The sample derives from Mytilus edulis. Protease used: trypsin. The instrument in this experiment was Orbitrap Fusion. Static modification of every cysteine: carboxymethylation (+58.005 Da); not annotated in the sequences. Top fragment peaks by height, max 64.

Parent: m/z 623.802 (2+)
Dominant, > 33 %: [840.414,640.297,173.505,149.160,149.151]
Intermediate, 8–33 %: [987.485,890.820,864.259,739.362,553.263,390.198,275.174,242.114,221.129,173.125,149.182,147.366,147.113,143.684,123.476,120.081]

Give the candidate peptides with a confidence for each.
ASTFTVSYN[+0.9840]GAK, probability 99%

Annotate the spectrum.
Imm-F (120.081); y1 (147.113); b3-H2O (242.114); y3 (275.174); y4 (390.198); y5 (553.263); y6 (640.297); y7 (739.362); y8 (840.414); y9 (987.485)

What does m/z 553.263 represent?
The ion y5 gives the peak at m/z 553.263; it corresponds to the last 5 residues (YNGAK), charge 1+.